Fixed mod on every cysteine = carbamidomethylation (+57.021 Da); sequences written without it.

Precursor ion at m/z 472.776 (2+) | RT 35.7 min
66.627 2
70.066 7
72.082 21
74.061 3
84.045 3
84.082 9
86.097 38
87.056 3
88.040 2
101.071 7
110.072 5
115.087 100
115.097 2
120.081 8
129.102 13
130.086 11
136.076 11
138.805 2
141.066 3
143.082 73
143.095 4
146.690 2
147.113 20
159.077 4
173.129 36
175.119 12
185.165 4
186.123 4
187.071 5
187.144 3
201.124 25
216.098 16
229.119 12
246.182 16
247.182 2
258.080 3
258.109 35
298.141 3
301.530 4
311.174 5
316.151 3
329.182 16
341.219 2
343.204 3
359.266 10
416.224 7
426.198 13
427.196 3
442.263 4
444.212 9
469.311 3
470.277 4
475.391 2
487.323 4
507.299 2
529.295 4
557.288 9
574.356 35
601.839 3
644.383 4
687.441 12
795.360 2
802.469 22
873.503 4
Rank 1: AADLSQIVK (prob. 99%)
PTMs: none; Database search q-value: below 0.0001; Source protein: Phosphomannomutase/phosphoglucomutase (OGH68_13780, A0ABY6I626); Residues: 2-10; Taxon: Streptomyces peucetius; Order not fixed by the main ion series: none
Explained peaks: y1 (147.113); y2 (246.182); y3 (359.266); y4 (487.323); y5 (574.356); y6 (687.441); y7 (802.469); y8 (873.503); b2 (143.082); b3 (258.109); y1-H2O (129.102); y1-NH3 (130.086); y4-H2O (469.311); a2 (115.087); AD-CO internal (159.077); LS-CO internal (173.129); AD internal (187.071); LS internal (201.124); SQ internal (216.098); DL internal (229.119); DLS-H2O internal (298.141); LSQ-H2O internal (311.174); DLS internal (316.151); LSQ internal (329.182); QIV internal (341.219); LSQI internal (442.263); DLSQ internal (444.212); immonium V (72.082); immonium Q-NH3 (84.045); immonium K-NH3 (84.082); immonium L/I (86.097); immonium D (88.040); immonium Q (101.071)

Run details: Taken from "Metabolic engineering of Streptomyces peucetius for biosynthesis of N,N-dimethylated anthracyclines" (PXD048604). This one is from Streptomyces peucetius subsp. caesius. The sample was digested using trypsin. Run on Q Exactive HF, fragmented with HCD.